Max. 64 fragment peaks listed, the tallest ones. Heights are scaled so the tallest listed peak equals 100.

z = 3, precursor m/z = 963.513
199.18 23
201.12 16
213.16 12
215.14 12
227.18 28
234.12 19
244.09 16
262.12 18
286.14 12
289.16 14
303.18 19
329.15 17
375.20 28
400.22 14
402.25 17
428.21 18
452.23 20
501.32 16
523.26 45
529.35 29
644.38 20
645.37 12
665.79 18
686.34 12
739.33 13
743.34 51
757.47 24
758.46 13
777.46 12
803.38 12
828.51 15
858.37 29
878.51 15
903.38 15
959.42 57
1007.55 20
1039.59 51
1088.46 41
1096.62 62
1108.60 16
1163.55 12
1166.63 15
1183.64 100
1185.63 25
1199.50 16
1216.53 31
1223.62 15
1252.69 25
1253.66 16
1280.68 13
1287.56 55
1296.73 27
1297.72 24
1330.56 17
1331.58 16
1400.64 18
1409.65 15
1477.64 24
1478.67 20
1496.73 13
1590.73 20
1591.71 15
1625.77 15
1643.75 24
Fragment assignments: y2 +QR at 303.18 | y3 +V at 402.25 | y4 +V at 501.32 | y6 +YI at 777.46 | y7 +T at 878.51 | y8 +E at 1007.55 | y9 +T at 1108.60 | y13 at 1496.73 | y14 +E at 1625.77 | b2 +LI at 227.18 | a2 at 199.18
Call: LIIPAGTVINATVESGDETETYIVVQR
P(correct): 0.90
Mods: none; Chemical formula: C127H210N32O44; Calculated mass: 2887.5179 Da; Bonds covered: 10 of 26; Neutral mass: 2887.517 Da; Stretches of unproven order: I3-V13, S15-E18, Y22-I23, Q26-R27

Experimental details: Sampled organism(s): Maribacter sp. MAR_2009_72. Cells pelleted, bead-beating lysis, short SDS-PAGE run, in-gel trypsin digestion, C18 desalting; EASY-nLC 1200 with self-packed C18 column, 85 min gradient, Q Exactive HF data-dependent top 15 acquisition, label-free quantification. Proteolytic enzyme: trypsin. Instrument: Q Exactive HF, HCD.